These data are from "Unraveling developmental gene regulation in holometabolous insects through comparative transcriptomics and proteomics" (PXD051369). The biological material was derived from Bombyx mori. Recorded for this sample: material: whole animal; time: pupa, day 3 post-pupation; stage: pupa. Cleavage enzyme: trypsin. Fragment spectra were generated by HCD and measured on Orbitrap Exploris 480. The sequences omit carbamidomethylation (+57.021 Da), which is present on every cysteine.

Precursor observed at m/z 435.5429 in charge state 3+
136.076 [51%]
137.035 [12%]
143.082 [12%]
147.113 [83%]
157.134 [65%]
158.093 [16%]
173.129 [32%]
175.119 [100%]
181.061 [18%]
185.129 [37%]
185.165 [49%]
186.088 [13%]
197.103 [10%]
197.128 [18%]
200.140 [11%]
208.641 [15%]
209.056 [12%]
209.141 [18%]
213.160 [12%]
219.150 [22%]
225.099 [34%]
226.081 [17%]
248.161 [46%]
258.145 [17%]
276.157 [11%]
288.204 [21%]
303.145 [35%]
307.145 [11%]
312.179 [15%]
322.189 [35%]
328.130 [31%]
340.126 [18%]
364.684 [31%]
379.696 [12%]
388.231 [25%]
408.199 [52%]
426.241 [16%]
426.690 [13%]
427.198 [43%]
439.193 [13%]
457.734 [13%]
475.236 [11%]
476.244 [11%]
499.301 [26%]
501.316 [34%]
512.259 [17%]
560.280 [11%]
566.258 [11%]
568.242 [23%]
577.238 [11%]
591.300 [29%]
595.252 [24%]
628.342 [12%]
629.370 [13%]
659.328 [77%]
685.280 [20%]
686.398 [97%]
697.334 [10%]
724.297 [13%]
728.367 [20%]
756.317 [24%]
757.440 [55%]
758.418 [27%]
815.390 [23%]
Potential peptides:
1) ENFVSHDVETK 0.99
Modifications: none | Mass error: +1.9 ppm | Share of listed intensity explained: 17% | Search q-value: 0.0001 | From protein: CHK kinase-like domain-containing protein (101742632, A0A8R1WI00) | Taxon: Bombyx mori | Neutral mass: 1303.607 Da
Assigned peaks: 147.113 (y1); 226.081 (b2-H2O); 248.161 (y2); 364.684 (y6++); 408.199 (y7++); 457.734 (y8++); 591.300 (y5); 815.390 (y7)
Likely interfering peptide: LAGQIVNR (2+), giving 175.119 (y1); 185.129 (b2); 388.231 (y3); 501.316 (y4); 629.370 (y5); 686.398 (y6)